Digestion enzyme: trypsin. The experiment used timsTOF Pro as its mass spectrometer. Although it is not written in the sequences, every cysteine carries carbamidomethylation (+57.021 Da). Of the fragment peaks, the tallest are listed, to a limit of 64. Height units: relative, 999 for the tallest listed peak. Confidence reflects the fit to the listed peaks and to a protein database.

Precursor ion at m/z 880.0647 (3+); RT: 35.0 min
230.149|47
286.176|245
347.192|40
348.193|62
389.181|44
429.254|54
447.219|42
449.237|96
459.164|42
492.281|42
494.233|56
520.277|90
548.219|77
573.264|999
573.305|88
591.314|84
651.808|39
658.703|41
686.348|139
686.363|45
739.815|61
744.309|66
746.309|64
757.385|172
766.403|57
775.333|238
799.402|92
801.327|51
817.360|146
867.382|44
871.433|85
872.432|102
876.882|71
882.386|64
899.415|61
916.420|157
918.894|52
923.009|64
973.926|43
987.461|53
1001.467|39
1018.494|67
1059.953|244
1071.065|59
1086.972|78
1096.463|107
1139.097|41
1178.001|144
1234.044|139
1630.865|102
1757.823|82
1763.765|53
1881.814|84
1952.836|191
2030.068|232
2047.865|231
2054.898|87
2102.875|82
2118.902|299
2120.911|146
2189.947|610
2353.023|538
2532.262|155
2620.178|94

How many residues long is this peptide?
The peptide has 24 residues.

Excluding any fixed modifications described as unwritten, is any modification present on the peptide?
Yes, the peptide carries oxidation on M10.

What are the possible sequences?
TALYAATEEM(+15.99)HDEAAFNALPEGDR (confidence 99%)

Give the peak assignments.
573.264  y5
2189.947  y20
2353.023  y21
2118.902  y19
286.176  b3
1059.953  y19++
775.333  b14++
2047.865  y18
1952.836  b18
757.385  y7
686.348  y6
449.237  b4
520.277  b5
573.305  b6-H2O
2054.898  y19-CH4SO
871.433  y8
1881.814  b17
591.314  b6
1086.972  y20-NH3++
1018.494  y9
348.193  int. ALY
739.815  b13++
973.926  y17++
492.281  a5
1001.467  y9-NH3

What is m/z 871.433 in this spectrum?
m/z 871.433: y8, the last 8 residues (NALPEGDR), charge 1+.